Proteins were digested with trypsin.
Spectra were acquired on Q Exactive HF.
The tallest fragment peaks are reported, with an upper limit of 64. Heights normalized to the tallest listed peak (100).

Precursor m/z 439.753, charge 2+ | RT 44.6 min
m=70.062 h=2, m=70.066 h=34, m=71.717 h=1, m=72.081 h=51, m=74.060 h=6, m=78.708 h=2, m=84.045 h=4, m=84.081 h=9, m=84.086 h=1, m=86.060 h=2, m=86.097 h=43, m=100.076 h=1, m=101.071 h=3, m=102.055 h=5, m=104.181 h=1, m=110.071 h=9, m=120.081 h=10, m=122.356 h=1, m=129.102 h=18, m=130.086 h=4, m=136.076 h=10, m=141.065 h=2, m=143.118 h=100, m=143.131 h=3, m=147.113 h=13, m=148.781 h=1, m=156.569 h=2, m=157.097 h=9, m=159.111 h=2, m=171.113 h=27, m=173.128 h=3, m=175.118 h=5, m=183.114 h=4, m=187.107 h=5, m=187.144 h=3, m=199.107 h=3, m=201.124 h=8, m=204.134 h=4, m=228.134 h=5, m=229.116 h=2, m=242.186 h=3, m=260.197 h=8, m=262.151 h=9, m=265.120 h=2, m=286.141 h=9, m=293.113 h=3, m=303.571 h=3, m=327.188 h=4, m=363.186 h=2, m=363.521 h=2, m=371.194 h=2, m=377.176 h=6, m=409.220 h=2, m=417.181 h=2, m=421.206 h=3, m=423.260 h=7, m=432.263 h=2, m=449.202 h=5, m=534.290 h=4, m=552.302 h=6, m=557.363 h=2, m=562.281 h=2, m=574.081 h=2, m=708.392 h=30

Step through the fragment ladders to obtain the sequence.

The precursor appears at m/z 439.753 with charge 2+; its neutral mass is 877.491 Da.

With water plus a proton (19.018) as the starting point, the y ladder from the C-terminus reads:
y1 147.113: +128.095 = K
y2 260.197: +113.084 = L/I
y3 423.260: +163.063 = Y
y4 552.302: +129.042 = E
y? 708.392: +156.090 = a gap (could be R, or G + V, in either order)
Taking the last y ion from MH+ leaves 170.11 = a gap (could be A + V, or G + L/I, in either order)

b ladder from the N-terminus, baseline proton = 1.007:
b2 171.113: +170.106 = a gap (could be A + V, or G + L/I, in either order)
b3 228.134: +57.021 = G

From b 228.134, y 552.302 and the neutral mass: 99.07 = V

These singly charged ions give only part of the sequence: [170.106]GVEYLK. I and L are not distinguished.

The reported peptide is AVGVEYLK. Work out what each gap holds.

170.106: AV, 170.106 by calculation
Total: 877.491 Da calculated, 877.491 Da from the precursor.

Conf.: 0.99
Labelled peaks:
- 72.081: V immonium
- 84.045: E-H2O immonium
- 84.081: K-NH3 immonium
- 86.097: L/I immonium
- 102.055: E immonium
- 129.102: y1-H2O
- 130.086: y1-NH3
- 136.076: Y immonium
- 143.118: a2
- 147.113: y1
- 157.097: int VG
- 171.113: b2
- 201.124: int VE-CO
- 228.134: b3
- 229.116: int VE
- 242.186: y2-H2O
- 260.197: y2
- 265.120: int EY-CO
- 286.141: int GVE
- 293.113: int EY
- 423.260: y3
- 449.202: int GVEY
- 534.290: y4-H2O
- 552.302: y4
- 708.392: y6